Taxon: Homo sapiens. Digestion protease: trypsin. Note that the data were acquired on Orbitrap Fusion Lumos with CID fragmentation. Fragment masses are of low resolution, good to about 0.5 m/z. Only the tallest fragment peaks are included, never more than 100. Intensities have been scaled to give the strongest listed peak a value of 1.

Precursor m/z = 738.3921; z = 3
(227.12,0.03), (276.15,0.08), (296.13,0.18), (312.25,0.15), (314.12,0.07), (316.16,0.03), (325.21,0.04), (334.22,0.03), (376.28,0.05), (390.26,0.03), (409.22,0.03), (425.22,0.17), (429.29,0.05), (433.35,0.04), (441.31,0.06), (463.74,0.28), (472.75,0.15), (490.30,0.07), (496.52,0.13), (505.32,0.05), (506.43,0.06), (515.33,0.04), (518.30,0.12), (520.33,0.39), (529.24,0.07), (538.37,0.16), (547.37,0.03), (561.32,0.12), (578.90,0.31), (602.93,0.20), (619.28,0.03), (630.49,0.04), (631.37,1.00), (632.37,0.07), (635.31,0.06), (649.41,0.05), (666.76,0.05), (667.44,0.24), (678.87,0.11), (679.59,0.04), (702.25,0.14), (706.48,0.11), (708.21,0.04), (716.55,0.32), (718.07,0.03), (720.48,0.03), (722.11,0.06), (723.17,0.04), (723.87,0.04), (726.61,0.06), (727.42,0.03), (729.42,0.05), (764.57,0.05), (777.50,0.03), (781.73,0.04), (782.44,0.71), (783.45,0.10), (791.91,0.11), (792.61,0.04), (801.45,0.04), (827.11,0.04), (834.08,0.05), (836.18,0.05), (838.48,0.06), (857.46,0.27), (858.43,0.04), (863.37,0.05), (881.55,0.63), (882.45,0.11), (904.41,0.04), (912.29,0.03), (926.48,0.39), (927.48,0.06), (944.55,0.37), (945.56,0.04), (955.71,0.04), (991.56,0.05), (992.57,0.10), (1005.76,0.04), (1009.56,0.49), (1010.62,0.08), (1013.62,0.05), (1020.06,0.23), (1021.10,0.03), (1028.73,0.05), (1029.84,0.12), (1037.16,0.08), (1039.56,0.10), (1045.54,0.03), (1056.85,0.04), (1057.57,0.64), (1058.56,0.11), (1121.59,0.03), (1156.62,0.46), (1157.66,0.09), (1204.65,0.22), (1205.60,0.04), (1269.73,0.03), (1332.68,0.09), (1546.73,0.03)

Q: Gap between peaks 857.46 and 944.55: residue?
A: The interval measures 87.09 and matches serine (S), residue mass 87.03.

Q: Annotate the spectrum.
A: 312.25 = y2; 425.22 = y3; 538.37 = y4; 667.44 = y5; 334.22 = y5 2+; 782.44 = y6; 881.55 = y7; 441.31 = y7 2+; 1009.56 = y8; 505.32 = y8 2+; 1156.62 = y9; 578.90 = y9 2+; 1269.73 = y10; 635.31 = y10 2+; 678.87 = y11 2+; 791.91 = y13 2+; 390.26 = b1; 518.30 = b2; 631.37 = b3; 857.46 = b5; 944.55 = b6; 472.75 = b6 2+; 1057.57 = b7; 1204.65 = b8; 602.93 = b8 2+; 1332.68 = b9; 716.55 = b10 2+; 1546.73 = b11; 838.48 = b12 2+; 1020.06 = b15 2+; 520.33 = y4-H2O; 649.41 = y5-H2O; 991.56 = y8-H2O; 992.57 = y8-NH3; 926.48 = b6-H2O; 1039.56 = b7-H2O; 490.30 = a2; 632.37 = b3 isotope; 783.45 = y6 isotope; 858.43 = b5 isotope; 882.45 = y7 isotope; 945.56 = b6 isotope; 1010.62 = y8 isotope; 1058.56 = b7 isotope; 1157.66 = y9 isotope; 1205.60 = b8 isotope

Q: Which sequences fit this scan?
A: {"(+229.16)-C(+57.02)QLPESIFQVDELLHR": "99%"}

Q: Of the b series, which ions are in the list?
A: b1, b2, b3, b5, b6, b7, b8, b9, b10, b11, b12 and b15.

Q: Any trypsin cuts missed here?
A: No site was missed.